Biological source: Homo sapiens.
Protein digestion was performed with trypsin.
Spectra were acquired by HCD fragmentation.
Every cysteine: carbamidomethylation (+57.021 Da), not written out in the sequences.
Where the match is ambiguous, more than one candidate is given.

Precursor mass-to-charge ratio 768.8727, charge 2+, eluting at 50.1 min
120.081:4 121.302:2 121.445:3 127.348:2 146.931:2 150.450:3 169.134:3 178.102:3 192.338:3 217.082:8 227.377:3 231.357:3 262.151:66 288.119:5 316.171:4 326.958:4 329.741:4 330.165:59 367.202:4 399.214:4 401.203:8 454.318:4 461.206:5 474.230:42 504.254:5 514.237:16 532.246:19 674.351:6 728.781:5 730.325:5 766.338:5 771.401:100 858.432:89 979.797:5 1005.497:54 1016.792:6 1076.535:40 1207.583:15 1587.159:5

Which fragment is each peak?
{"y7": 771.40, "y8": 858.43, "y2": 262.15, "b3": 330.17, "y9": 1005.50, "y4": 474.23, "y10": 1076.54, "b5": 532.25, "b5-H2O": 514.24, "y11": 1207.58, "b2": 217.08, "y6": 674.35, "b7": 766.34, "b4": 461.21, "int LMA": 316.17, "imm(F)": 120.08}

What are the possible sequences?
TDLMAFSPSLPDSR (high)

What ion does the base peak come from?
Peak m/z 771.401 -> y7: the last 7 residues (PSLPDSR), charge 1+.